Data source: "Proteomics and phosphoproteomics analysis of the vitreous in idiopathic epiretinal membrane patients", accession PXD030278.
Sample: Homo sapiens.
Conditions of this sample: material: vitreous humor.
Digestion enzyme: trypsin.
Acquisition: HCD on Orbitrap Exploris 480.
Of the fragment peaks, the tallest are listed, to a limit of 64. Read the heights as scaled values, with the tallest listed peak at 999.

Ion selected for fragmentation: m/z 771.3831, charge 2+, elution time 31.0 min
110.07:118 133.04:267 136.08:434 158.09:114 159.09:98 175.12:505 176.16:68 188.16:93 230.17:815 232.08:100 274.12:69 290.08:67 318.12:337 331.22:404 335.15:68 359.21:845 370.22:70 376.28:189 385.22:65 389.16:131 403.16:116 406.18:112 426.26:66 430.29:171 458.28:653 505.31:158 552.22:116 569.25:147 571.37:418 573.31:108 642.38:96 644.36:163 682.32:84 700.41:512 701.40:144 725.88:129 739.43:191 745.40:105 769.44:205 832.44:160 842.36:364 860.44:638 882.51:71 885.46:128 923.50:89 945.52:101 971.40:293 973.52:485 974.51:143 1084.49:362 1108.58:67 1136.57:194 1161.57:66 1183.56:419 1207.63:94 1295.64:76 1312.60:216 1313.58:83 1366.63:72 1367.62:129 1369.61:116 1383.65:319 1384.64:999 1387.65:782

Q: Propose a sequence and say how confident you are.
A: [TMT6plex]-EVIEC[Carbamidomethyl]LYAC[Carbamidomethyl]R
Posterior probability: 0.99

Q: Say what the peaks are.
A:
| m/z | ion |
|---|---|
| 359.21 | b1 |
| 230.17 | cleaved tag |
| 458.28 | b2 |
| 860.44 | b5 |
| 700.41 | b4 |
| 175.12 | y1 |
| 973.52 | b6 |
| 136.08 | immonium Y |
| 1183.56 | y9 |
| 571.37 | b3 |
| 331.22 | a1 |
| 842.36 | y6 |
| 1084.49 | y8 |
| 318.12 | y2-NH3 |
| 971.40 | y7 |
| 133.04 | immonium C(cam) |
| 1136.57 | b7 |
| 430.29 | a2 |
| 832.44 | a5 |
| 569.25 | y4 |
| 389.16 | y3-NH3 |
| 552.22 | y4-NH3 |
| 403.16 | internal IEC[Carbamidomethyl] |
| 158.09 | y1-NH3 |
| 406.18 | y3 |
| 945.52 | a6 |
| 232.08 | internal AC[Carbamidomethyl] |
| 1207.63 | b8 |
| 682.32 | y5 |
| 274.12 | internal C[Carbamidomethyl]L |
| 335.15 | y2 |
| 290.08 | internal EC[Carbamidomethyl] |

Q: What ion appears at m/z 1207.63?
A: m/z 1207.63 represents b8, namely the first 8 residues (EVIECLYA), charge 1+.

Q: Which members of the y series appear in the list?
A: y1, y2, y3, y4, y5, y6, y7, y8 and y9.

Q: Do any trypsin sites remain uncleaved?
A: No missed sites.

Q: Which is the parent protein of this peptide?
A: Calsyntenin-3 (CLSTN3, Q9BQT9), residues 541 to 550.